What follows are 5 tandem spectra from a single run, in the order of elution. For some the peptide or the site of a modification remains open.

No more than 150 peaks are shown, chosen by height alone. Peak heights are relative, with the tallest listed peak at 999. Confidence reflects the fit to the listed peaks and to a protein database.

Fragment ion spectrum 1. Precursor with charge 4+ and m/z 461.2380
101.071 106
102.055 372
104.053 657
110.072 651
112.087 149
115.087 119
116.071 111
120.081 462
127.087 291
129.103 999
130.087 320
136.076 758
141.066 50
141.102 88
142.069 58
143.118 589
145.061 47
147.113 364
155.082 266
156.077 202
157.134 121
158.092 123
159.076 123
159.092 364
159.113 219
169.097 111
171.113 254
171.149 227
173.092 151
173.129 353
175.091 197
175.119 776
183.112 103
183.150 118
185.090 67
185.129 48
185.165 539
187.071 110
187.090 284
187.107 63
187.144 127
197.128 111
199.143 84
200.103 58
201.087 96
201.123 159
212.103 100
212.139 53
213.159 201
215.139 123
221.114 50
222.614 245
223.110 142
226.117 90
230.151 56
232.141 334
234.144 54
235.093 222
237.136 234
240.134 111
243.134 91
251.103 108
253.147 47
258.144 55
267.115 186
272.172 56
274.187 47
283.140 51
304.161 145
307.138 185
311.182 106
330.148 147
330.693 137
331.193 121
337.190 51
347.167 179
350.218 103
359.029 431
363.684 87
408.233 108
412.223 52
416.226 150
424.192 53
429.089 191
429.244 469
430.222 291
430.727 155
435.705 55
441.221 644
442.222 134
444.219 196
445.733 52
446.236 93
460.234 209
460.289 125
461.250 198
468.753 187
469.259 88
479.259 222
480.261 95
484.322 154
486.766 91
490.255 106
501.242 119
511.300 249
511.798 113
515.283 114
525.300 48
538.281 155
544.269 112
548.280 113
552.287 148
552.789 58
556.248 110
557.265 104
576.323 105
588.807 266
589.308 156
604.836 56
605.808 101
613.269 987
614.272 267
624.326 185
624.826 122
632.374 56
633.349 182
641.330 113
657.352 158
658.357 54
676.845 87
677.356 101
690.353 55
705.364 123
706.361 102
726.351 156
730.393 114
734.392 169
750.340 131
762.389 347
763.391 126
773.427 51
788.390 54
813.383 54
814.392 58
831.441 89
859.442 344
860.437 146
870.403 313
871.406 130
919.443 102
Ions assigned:
  175.119 y1
  304.161 y2
  441.221 y3
  221.114 y3^2+
  556.248 y4
  613.269 y5
  307.138 y5^2+
  726.351 y6
  363.684 y6^2+
  813.383 y7
  870.403 y8
  435.705 y8^2+
  155.082 b2
  408.233 b4
  253.147 b5^2+
  337.190 b7^2+
  730.393 b8
  859.442 b9
  430.222 b9^2+
  486.766 b10^2+
  515.283 b11^2+
  158.092 y1-17
  424.192 y3-17
  127.087 a2
  226.117 internal PAG
  240.134 internal LGS-18
  258.144 internal LGS
  311.182 internal GPR
  576.323 internal PRPPAG
  102.055 imm. E
  110.072 imm. H
  112.087 imm. R-17
  430.727 b9^2+ iso1
  442.222 y3 iso1
  614.272 y5 iso1
  871.406 y8 iso1
Shortlist: {"PGPRPPAGELGSIGDHER": 0.99}
Mods: none | Formula: C78H124N26O26 | Bond coverage: 14 of 17 | From protein: CCAAT/enhancer-binding protein beta (CEBPB, P17676) | Measured neutral mass: 1840.923 Da | Order taken from the database: P1-G2, P3-R4, P6-A7

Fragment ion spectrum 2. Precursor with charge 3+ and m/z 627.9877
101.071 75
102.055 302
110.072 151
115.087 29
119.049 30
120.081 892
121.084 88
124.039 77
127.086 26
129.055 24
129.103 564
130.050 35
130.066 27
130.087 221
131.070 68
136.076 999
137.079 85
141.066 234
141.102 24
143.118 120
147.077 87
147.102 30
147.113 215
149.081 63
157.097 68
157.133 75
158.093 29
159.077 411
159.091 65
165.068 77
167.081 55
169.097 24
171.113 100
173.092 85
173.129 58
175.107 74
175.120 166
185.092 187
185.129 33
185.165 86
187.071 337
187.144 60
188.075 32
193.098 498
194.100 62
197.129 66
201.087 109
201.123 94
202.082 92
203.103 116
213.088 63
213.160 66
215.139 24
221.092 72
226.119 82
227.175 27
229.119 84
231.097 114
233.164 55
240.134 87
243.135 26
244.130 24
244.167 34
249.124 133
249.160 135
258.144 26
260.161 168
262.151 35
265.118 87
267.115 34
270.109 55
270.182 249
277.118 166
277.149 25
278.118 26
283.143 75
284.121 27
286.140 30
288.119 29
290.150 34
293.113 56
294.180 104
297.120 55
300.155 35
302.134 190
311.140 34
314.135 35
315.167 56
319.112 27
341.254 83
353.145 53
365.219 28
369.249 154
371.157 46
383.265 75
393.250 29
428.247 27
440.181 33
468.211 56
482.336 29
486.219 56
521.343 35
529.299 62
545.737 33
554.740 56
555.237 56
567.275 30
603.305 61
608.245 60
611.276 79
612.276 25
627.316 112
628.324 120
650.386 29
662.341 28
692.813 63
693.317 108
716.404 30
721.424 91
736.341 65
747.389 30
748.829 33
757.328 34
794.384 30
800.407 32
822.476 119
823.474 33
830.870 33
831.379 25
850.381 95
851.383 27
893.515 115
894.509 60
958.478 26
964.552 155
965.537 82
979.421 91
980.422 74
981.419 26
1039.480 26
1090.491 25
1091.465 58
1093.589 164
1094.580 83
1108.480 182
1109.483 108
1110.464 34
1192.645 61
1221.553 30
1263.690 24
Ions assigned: none made
Shortlist: unidentified
Measured neutral mass: 1880.941 Da

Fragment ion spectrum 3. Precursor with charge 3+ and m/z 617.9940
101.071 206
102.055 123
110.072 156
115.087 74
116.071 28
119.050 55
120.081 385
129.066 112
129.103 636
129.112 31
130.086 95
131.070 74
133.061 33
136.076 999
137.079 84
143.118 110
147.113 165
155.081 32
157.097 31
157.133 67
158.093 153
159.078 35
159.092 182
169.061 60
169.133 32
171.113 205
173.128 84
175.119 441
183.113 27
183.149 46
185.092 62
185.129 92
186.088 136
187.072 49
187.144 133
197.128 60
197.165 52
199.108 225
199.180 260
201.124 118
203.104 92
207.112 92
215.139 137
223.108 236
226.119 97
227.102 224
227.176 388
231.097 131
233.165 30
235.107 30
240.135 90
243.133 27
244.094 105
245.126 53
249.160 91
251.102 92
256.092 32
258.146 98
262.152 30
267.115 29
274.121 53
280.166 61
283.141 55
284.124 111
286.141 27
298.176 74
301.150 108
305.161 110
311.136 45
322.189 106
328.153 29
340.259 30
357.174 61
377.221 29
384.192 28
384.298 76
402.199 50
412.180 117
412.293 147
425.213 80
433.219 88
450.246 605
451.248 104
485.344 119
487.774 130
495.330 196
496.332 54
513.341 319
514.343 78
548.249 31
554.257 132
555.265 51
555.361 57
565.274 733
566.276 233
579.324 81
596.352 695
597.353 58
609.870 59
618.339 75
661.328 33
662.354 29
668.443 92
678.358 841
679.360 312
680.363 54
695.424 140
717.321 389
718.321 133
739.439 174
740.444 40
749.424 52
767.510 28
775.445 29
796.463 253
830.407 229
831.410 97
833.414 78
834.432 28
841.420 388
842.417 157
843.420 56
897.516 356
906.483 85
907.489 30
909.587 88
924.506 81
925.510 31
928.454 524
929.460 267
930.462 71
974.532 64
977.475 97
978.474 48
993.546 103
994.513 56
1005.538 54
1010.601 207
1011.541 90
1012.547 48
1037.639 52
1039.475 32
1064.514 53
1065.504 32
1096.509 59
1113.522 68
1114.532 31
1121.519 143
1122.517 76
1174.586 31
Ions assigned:
  175.119 y1
  322.189 y2
  450.246 y3
  565.274 y4
  283.141 y4^2+
  678.358 y5
  841.420 y6
  928.454 y7
  1113.522 y9
  412.293 b4
  513.341 b5
  739.439 b7
  796.463 b8
  924.506 b9
  1011.541 b10
  158.093 y1-17
  305.161 y2-17
  433.219 y3-17
  548.249 y4-17
  661.328 y5-17
  1039.475 y8-17
  1096.509 y9-17
  495.330 b5-18
  993.546 b10-18
  994.513 b10-17
  384.298 a4
  485.344 a5
  129.103 internal GV-28
  143.118 internal LG-28
  157.097 internal GV
  159.078 internal EG-28
  169.061 internal EG-18
  171.113 internal LG
  173.128 internal VT-28
  183.113 internal VT-18
  186.088 internal GQ
  187.072 internal EG
  199.108 internal TP
  201.124 internal VT
  223.108 internal SY-28
  227.102 internal PE
  240.135 internal GVT-18
  244.094 internal DQ
  251.102 internal SY
  258.146 internal GVT
  280.166 internal VTP-18
  284.124 internal PEG
  298.176 internal VTP
  328.153 internal TPE
  412.180 internal PEGQ
  101.071 imm. Q
  102.055 imm. E
  120.081 imm. F
  129.112 imm. R
  136.076 imm. Y
  137.079 imm. Y iso1
  451.248 y3 iso1
  496.332 b5-18 iso1
  514.343 b5 iso1
  566.276 y4 iso1
  679.360 y5 iso1
  680.363 y5 iso2
  740.444 b7 iso1
  842.417 y6 iso1
  843.420 y6 iso2
  925.510 b9 iso1
  929.460 y7 iso1
  930.462 y7 iso2
  1012.547 b10 iso1
  1114.532 y9 iso1
Shortlist: {"K[Methyl]LGVTPEGQSYLDQFR": 0.60}
Measured neutral mass: 1850.960 Da

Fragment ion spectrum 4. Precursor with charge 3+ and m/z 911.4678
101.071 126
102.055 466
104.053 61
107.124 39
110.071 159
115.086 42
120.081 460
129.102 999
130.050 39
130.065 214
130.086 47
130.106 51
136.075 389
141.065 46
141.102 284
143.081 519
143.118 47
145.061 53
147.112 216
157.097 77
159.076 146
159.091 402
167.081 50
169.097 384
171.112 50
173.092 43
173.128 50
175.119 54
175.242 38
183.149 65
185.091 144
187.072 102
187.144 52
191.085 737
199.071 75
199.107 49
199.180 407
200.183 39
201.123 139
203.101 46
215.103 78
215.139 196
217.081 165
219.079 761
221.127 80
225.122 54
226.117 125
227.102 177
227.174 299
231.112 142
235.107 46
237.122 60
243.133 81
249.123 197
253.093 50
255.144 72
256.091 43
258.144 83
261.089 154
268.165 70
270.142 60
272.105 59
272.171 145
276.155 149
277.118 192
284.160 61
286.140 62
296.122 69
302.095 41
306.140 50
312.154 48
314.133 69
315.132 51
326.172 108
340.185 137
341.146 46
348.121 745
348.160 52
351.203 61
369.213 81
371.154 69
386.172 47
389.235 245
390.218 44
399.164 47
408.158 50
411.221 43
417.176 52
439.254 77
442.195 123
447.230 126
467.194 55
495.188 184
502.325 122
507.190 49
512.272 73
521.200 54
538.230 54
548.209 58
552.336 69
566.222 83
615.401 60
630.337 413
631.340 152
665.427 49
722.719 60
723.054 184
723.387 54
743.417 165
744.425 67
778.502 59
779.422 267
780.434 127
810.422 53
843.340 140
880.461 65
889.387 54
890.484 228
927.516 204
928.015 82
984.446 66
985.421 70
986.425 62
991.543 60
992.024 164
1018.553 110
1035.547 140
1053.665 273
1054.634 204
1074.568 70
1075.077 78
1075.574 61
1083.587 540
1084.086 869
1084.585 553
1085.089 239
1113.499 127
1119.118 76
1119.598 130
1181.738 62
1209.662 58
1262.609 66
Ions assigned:
  147.112 y1
  276.155 y2
  389.235 y3
  502.325 y4
  615.401 y5
  1053.665 y9
  1181.738 y10
  927.516 y18^2+
  992.024 y19^2+
  1035.547 y20^2+
  1084.086 y21^2+
  1119.598 y22^2+
  219.079 b2
  348.121 b3
  495.188 b4
  566.222 b5
  129.102 y1-18
  130.086 y1-17
  258.144 y2-18
  130.065 y2-17^2+
  890.484 y17-17^2+
  548.209 b5-18
  191.085 a2
  467.194 a4
  538.230 a5
  296.122 internal PSE-18
  314.133 internal PSE
  315.132 internal EGAG
  340.185 internal PLE
  371.154 internal PSEG
  408.158 internal MEF
  439.254 internal PLEV
  552.336 internal PLEVL
  102.055 imm. E
  104.053 imm. M
  120.081 imm. F
  928.015 y18^2+ iso1
  1084.585 y21^2+ iso1
  1085.089 y21^2+ iso2
Shortlist: {"SMEFAPSEGAGTQ[Deamidated]DAAKPLEVLLLEK": 0.75, "SMEFAPSEGAGTQDAAKPLEVLLLEK with an M+1 precursor": 0.10}
From protein: Homeobox protein cut-like 1 (CUX1, P39880) | Measured neutral mass: 2731.382 Da

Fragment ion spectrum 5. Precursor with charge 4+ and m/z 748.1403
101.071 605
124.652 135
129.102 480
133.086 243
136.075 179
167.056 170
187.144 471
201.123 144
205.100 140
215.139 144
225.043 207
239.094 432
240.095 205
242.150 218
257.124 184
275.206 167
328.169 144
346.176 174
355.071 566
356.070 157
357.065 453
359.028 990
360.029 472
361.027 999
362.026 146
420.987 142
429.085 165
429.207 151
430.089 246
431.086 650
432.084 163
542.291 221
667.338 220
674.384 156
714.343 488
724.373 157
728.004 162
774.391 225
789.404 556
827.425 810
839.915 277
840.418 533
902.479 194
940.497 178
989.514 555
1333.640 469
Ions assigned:
  275.206 y2
  674.384 y6
  789.404 y7
  902.479 y8
  989.514 y9
  1333.640 y12
  667.338 y12^2+
  774.391 y14^2+
  839.915 y15^2+
  429.207 b4
  542.291 b5
  714.343 b7
  827.425 b8
  940.497 b9
  129.102 y1-18
  328.169 internal IMT-18
  346.176 internal IMT
  101.071 imm. Q
  840.418 y15^2+ iso1
Shortlist: {"GKQDIGDILQQIMTITDQSLDEAQAKK with an M+2 precursor": 0.90}
Mods: none | Formula: C126H215N35O46S | Bond coverage: 13 of 26 | From protein: Pre-B-cell leukemia transcription factor 2 (PBX2, P40425) | Measured neutral mass: 2988.532 Da (M+2 peak) | Order taken from the database: G1-D4, G6-D7, Q10-I12, T14-I15, T16-Q18, E22-A25

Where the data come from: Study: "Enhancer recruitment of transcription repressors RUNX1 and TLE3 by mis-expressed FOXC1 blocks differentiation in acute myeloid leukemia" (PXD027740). The sample is from Homo sapiens. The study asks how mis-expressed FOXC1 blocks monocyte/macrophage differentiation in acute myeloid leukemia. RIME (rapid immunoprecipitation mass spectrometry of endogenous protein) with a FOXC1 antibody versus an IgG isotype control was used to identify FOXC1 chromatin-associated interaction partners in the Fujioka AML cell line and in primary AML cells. Sample details: strain: Fujioka; material: cultured cells, crosslinked nuclear lysate; clinical group: acute myeloid leukemia; treatment: FOXC1 antibody pull-down; extract: RIME immunoprecipitate. The sample was digested using trypsin. Instrument: Q Exactive, HCD.